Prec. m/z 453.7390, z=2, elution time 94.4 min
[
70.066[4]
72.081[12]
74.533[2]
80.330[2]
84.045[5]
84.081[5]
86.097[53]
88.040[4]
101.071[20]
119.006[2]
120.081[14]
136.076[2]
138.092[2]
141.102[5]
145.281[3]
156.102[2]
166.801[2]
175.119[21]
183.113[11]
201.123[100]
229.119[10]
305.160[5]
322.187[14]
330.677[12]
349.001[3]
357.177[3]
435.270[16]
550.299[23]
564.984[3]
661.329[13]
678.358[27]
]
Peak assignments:
175.12  y1
322.19  y2
435.27  y3
550.30  y4
678.36  y5
229.12  b2
357.18  b3
305.16  y2-NH3
661.33  y5-NH3
330.68  y5-H2O 2+
88.04  a1
201.12  a2
84.05  Imm-Q-NH3
86.10  Imm-L/I
101.07  Imm-Q
120.08  Imm-F
Candidate: DLQDLFR
Confidence in the match: 0.70
Could also be: DLQDIFR 0.30

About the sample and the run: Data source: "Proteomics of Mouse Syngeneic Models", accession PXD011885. organism=Mus musculus. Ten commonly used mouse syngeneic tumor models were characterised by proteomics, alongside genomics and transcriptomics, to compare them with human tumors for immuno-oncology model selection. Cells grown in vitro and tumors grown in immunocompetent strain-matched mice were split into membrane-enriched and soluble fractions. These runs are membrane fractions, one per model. The sample: strain: LLCsr; tumor type: lung cancer; extract: membrane-enriched fraction. The proteins underwent trypsin digestion. Which instrument and fragmentation? Q Exactive and HCD.